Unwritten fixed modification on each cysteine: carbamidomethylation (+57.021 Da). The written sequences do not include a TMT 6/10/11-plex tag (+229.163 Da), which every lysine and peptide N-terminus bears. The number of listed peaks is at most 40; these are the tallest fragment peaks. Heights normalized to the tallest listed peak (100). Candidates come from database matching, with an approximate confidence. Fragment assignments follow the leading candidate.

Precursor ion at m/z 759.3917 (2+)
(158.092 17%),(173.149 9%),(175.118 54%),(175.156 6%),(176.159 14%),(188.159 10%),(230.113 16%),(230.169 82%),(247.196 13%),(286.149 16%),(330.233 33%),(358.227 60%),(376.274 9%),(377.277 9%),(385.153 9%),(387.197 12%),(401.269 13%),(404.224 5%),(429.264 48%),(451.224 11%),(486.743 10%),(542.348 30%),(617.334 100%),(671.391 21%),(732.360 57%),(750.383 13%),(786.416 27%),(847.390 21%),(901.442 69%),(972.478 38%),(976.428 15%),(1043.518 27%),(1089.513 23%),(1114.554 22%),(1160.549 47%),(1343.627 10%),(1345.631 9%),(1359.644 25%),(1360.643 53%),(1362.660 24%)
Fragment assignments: 175.118 y1+ +R, 404.224 y3+ +TQ, 617.334 y6+ +AAA, 732.360 y7+ +D, 847.390 y8+ +D, 976.428 y9+ +E, 1089.513 y10+ +L, 1160.549 y11+ +A, 358.227 b1+ +Q, 429.264 b2+ +A, 542.348 b3+ +L, 671.391 b4+ +E, 786.416 b5+ +D, 901.442 b6+ +D, 972.478 b7+ +A, 1043.518 b8+ +A, 1114.554 b9+ +A, 158.092 y1-NH3+, 286.149 y2-NH3+, 387.197 y3-NH3+, 330.233 a1+, 401.269 a2+, 750.383 parent-H2O++, 230.113 internal TQ, 230.169 tag ion
Candidates, best first:
- QALEDDAAATQR, 0.99
Molecular formula: C59[13C]4H105N18[15N]O24 | Mass error: +0.3 ppm | Share of listed intensity explained: 80% | Cleavages seen: 10 of 11 | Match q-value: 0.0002

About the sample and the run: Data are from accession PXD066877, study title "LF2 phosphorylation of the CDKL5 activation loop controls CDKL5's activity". Sample source (organism): Chlamydomonas reinhardtii. Sample details: method: TMT 6-plex, Q Exactive Plus. Cleaved with trypsin. The method of fragmentation was HCD.